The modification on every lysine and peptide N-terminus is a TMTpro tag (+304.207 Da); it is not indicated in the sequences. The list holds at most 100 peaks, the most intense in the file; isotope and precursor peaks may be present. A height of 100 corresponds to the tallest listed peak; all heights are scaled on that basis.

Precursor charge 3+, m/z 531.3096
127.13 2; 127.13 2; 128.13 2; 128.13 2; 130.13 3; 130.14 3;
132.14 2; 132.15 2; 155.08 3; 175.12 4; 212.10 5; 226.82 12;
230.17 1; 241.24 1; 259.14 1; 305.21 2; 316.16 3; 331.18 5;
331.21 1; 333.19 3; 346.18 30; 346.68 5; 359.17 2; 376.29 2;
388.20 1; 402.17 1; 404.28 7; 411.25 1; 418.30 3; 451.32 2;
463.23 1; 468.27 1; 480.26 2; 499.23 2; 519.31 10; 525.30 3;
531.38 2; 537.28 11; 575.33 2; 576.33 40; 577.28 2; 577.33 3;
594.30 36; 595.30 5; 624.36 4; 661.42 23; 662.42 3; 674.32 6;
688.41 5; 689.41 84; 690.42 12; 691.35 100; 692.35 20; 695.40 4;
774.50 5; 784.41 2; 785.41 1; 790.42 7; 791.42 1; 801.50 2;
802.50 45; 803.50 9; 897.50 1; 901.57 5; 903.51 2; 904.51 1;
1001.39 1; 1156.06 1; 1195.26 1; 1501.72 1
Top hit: VDGILVPGGFGTR
Assignment confidence: 0.99
Calculated mass: 1590.9054 Da; Intensity explained: 89%; Cleavages seen: 11 of 12; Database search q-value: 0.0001; Species: Bdellovibrio bacteriovorus; Observed mass: 1590.907 Da; Order not fixed by the main ion series: G11-T12
Identified fragments: {"175.12": "y1 +R", "333.19": "y3 +GT", "480.26": "y4 +F", "537.28": "y5 +G", "594.30": "y6 +G", "691.35": "y7 +P", "346.18": "y7^2", "790.42": "y8 +V", "903.51": "y9 +L", "404.28": "b1 +V", "519.31": "b2 +D", "576.33": "b3 +G", "689.41": "b4 +I", "802.50": "b5 +L", "901.57": "b6 +V", "259.14": "y2-NH3", "316.16": "y3-NH3", "463.23": "y4-NH3", "577.28": "y6-NH3", "674.32": "y7-NH3", "376.29": "a1", "661.42": "a4", "774.50": "a5", "155.08": "int. PG", "212.10": "int. PGG", "359.17": "int. PGGF", "305.21": "tag ion", "127.13": "reporter", "127.13": "reporter", "128.13": "reporter", "128.13": "reporter", "130.13": "reporter", "130.14": "reporter", "132.14": "reporter", "132.15": "reporter", "346.68": "y7^2 iso1", "577.33": "b3 iso1", "595.30": "y6 iso1", "662.42": "a4 iso1", "690.42": "b4 iso1", "692.35": "y7 iso1", "791.42": "y8 iso1", "803.50": "b5 iso1", "904.51": "y9 iso1"}

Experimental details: The sample comes from Bdellovibrio bacteriovorus HD100. Sample conditions: strain: HD100 and K-12 MG1655; material: cell pellet; genotype: wild type; medium: Ca/HEPES buffer. Digestion was done with trypsin. Tandem mass spectra were obtained on Orbitrap Fusion Lumos.